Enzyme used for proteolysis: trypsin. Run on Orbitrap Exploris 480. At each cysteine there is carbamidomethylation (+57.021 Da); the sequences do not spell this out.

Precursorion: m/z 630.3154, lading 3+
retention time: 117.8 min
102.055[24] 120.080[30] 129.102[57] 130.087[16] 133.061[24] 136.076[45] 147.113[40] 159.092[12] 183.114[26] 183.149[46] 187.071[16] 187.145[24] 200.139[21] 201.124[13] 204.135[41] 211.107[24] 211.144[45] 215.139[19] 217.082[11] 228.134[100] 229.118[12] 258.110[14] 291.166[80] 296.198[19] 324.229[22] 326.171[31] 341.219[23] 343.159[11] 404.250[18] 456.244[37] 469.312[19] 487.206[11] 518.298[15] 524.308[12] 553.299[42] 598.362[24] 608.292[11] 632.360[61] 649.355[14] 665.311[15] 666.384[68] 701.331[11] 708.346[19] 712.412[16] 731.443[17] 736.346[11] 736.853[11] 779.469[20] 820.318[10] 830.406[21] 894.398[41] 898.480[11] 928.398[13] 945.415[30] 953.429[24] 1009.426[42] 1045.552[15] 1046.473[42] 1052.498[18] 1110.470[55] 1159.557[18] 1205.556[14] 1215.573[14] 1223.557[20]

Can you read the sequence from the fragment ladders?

The neutral mass calculated from the precursor m/z 630.3154 and charge 3+ is 1887.924 Da.

y fragments, read from the C-terminus, starting with one water and one proton (19.018):
y1 147.113: +128.095 = K
y2 204.135: +57.022 = G
y3 291.166: +87.031 = S
y4 404.250: +113.084 = L/I
y5 518.298: +114.048 = N
y ion 894.398: +376.100 = a stretch that the mass alone does not identify
y ion 1009.426: +115.028 = D
y ion 1110.470: +101.044 = T
y ion 1223.557: +113.087 = L/I
MH+ minus the last y ion: 665.37 = a stretch that the mass alone does not identify

Reading from the N-terminal end, the b series starts at a proton (1.007):
b2 228.134: +227.127 = a gap, perhaps A + R, or L/I + N, or Q + V
b3 341.219: +113.085 = L/I
b4 456.244: +115.025 = D
b5 553.299: +97.055 = P
b6 666.384: +113.085 = L/I
b7 779.469: +113.085 = L/I

That gives [227.127 Da]LDPLLTD[376.100 Da]NLSGK; these steps do not settle the rest. Read L as L or I.

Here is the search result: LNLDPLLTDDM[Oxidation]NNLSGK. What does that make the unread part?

227.127: LN, 227.127 by calculation
376.100: DM[Oxidation]N, 376.105 by calculation
Peptide mass: 1887.925 Da (calculated).

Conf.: very high, 99%
Fragment assignments: y1-H2O at 129.102, y1-NH3 at 130.087, y1 at 147.113, internal LS-H2O at 183.114, internal PL-CO at 183.149, internal LT-CO at 187.145, a2 at 200.139, internal LS at 201.124, y2 at 204.135, b2-NH3 at 211.107, internal PL at 211.144, internal LT at 215.139, internal TD at 217.082, b2 at 228.134, internal LD at 229.118, y3 at 291.166, internal PLL at 324.229, internal LDP at 326.171, b3 at 341.219, internal NLD at 343.159, y4 at 404.250, b4 at 456.244, y5 at 518.298, b5 at 553.299, b6-NH3 at 649.355, b6 at 666.384, y13-H2O 2+ at 708.346, b7 at 779.469, y8-CH4SO at 830.406, y8 at 894.398, y9 at 1009.426, y10-CH4SO at 1046.473, y10 at 1110.470, y11-CH4SO at 1159.557, y11-H2O at 1205.556, y11 at 1223.557